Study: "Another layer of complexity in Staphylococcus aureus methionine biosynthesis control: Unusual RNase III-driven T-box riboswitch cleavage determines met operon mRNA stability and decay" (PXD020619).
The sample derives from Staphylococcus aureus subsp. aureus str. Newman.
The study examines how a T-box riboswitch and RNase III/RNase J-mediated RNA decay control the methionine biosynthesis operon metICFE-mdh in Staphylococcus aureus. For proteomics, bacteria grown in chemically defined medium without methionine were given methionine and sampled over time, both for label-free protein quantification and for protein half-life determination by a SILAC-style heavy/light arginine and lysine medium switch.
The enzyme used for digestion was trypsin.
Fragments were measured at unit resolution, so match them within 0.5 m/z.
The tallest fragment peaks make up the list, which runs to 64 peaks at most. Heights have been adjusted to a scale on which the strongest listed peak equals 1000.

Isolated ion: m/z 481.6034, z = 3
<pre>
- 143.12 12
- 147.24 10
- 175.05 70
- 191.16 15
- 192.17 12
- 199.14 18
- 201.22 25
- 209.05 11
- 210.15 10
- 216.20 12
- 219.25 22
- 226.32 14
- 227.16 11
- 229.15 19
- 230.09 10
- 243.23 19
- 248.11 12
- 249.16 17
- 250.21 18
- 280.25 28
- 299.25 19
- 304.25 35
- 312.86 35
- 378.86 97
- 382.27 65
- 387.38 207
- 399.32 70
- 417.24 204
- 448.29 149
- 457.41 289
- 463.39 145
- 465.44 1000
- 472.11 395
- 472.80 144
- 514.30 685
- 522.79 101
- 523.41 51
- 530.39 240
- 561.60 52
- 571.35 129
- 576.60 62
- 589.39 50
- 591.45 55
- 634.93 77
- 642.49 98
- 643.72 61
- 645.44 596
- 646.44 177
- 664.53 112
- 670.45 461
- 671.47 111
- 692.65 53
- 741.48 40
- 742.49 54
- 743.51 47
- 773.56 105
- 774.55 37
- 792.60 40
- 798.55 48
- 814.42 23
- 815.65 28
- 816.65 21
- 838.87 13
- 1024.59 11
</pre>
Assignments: 465.44: y(8)++ | 514.30: b(4) | 645.44: y(5) | 670.45: b(6) | 457.41: b(8)++ | 530.39: y(4) | 387.38: y(6)++ | 417.24: y(3) | 646.44: y(5) isotope | 448.29: b(8)-H2O++ | 571.35: b(5) | 671.47: b(6) isotope | 773.56: y(6) | 522.79: y(9)++ | 175.05: y(1) | 382.27: b(3)-NH3 | 798.55: b(7) | 774.55: y(6) isotope | 304.25: y(2)
Proposed peptide: RIEDGVKDILER (prob. 99%)
Modified residues: none
Error: -0.4 ppm
Cleavages seen: 9 of 11
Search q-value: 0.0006
From protein: Formate dehydrogenase (NWMN_0121, A0A0H3KDH5)
Location: 303-314
Organism: Staphylococcus aureus
Residues whose order the peaks leave open: R1-E3